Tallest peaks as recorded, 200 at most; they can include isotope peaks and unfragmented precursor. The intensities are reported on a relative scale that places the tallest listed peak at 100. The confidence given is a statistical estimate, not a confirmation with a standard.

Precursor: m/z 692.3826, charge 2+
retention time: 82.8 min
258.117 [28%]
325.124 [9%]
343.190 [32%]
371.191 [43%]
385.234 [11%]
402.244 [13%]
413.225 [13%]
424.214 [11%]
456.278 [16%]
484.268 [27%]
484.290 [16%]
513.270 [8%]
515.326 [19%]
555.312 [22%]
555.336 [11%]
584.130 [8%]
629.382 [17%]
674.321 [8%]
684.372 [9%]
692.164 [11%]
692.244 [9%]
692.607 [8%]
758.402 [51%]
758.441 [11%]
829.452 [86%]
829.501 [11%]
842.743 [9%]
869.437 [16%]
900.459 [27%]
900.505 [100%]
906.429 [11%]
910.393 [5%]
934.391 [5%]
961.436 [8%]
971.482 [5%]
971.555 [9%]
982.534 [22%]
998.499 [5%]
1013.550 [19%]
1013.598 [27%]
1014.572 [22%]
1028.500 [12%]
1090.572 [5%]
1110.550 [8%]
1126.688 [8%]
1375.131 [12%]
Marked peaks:
402.244	y3
515.326	y4
629.382	y5
758.402	y6
829.452	y7
900.505	y8
371.191	b4
484.268	b5
555.312	b6
869.437	b9
982.534	b10
456.278	a5
Likeliest peptide: AADLLAAENIQVR [very high, 99%]
Chemical formula: C59H102N18O20 | Error: -0.8 ppm | Backbone bonds with an ion: 7 of 12 | Observed mass: 1382.751 Da | Order taken from the database: A1-L4, Q11-R13

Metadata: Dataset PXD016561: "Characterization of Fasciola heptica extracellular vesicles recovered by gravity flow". The sample derives from Fasciola hepatica. Experimental condition: material: extracellular vesicles from excretory-secretory products; time: adult stage, 5 h culture; extract: gravity flow dialysis isolation. The sample was digested using trypsin.